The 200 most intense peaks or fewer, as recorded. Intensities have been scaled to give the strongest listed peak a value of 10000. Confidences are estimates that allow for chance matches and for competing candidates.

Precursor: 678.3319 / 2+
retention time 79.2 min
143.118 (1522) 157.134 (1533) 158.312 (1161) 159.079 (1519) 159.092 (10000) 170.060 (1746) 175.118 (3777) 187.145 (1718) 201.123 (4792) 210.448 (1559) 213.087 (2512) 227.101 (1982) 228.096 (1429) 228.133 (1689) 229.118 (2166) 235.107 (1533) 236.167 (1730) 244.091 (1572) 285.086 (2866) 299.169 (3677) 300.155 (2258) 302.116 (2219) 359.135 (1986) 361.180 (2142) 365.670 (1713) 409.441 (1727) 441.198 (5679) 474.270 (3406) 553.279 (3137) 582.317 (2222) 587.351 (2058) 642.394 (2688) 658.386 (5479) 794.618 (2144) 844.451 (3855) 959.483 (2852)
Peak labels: 175.118 (y1); 361.180 (y3); 474.270 (y4); 587.351 (y5); 658.386 (y6); 844.451 (y8); 959.483 (y9); 300.155 (internal LGE); 359.135 (internal WDG); 159.092 (Imm-W)
Ranked matches:
1) [-17.0265]-QVWDGEAILGER, probability 99%
Mods: cyclisation to pyroglutamate on the N-terminus
Monoisotopic mass: 1354.6517 Da
Error: -1.8 ppm
Matched intensity: 39%
Backbone bonds with an ion: 7 of 11
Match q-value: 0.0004
Protein match: Calcipressin-2 (MMYC01_202373, A0A175W8X2)
Protein positions: 135-146
Taxon: Madurella mycetomatis
Neutral mass: 1354.649 Da

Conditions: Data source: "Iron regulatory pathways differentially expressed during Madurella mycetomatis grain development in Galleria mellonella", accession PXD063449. The material is from Madurella mycetomatis. Proteolysis: trypsin. Instrument: Q Exactive (fragmentation by HCD).